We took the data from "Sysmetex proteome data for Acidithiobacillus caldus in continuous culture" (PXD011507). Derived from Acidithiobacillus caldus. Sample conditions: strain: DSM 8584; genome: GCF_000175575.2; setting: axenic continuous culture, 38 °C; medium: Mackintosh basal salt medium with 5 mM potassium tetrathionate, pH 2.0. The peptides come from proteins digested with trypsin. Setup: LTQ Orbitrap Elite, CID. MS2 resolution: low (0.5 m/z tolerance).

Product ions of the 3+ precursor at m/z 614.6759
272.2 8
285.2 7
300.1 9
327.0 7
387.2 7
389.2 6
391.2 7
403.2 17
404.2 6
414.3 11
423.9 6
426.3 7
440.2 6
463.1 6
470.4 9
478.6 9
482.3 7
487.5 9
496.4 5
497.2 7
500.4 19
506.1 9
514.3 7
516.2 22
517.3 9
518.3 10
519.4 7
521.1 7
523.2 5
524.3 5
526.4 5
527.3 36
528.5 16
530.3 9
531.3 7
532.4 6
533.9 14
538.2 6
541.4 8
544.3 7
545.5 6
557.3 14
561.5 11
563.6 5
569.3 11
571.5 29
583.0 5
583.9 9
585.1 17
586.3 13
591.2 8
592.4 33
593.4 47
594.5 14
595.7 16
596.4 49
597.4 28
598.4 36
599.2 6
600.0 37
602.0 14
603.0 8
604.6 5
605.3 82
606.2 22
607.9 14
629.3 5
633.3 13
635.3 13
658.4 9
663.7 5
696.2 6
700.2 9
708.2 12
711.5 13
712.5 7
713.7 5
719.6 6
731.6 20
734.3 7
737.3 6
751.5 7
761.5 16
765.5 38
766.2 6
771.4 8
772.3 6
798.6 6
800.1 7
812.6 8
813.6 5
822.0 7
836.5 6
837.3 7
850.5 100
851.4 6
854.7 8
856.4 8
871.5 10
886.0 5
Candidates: {"AAGLDVVEVKVPMSIDAK": "confident, 99%"}
Matched intensity: 19%; Backbone bonds with an ion: 5 of 17; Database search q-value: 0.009; Organism: Acidithiobacillus caldus; Measured neutral mass: 1841.006 Da; Order not shown by the fragments: G3-L4, V7-V11, P12-K18
Peak identities: 761.5 = y(7)+; 658.4 = y(12)++; 708.2 = y(13)++; 765.5 = y(14)++; 850.5 = y(16)++; 527.3 = b(6)+; 541.4 = b(11)++; 516.2 = y(5)-NH3+; 517.3 = y(5)-NH3+ iso1